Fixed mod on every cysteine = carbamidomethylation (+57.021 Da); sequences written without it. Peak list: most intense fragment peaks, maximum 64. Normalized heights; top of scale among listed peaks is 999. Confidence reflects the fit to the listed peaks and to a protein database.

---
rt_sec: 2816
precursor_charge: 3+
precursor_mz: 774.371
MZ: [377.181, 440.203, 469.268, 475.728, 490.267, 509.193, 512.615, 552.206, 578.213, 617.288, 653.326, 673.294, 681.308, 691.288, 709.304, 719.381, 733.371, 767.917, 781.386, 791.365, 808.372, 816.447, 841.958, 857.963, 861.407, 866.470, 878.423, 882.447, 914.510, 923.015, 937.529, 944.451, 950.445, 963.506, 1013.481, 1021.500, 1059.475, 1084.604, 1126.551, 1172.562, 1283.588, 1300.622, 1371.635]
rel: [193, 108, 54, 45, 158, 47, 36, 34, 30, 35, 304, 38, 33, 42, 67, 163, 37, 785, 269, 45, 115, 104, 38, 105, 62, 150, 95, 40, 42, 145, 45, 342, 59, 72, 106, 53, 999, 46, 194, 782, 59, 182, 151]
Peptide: YTDESLVAAAQLS[Formyl]YQYISDR (0.90)
Modifications: formylation on S13; Elemental formula: C102H153N25O37; Calculated monoisotopic mass: 2320.0859 Da; Explained intensity: 61%; Backbone bonds with an ion: 12 of 19; From protein: Chaperone protein ClpC1, chloroplastic (CLPC1, Q9FI56); Protein positions: 460-479; Order taken from the database: Y1-E4, S5-L6, S18-R20
Assignments: y3+ (377.181); y4+ (490.267); b4+ (509.193); b5-H2O+ (578.213); y5+ (653.326); a6+ (681.308); b6-H2O+ (691.288); b6+ (709.304); y6+ (781.386); b7+ (808.372); b8-H2O+ (861.407); y7+ (944.451); b9+ (950.445); b10+ (1021.500); y8+ (1059.475); y9+ (1172.562); y10-NH3+ (1283.588); y10+ (1300.622); y11+ (1371.635)

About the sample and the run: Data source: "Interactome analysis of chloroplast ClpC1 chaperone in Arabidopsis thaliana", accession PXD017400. This one is from Arabidopsis thaliana. The sample: material: rosette leaf, StrepTactin affinity eluate. Proteins were subjected to digestion with trypsin. The mass spectrometer used for acquisition was Q Exactive.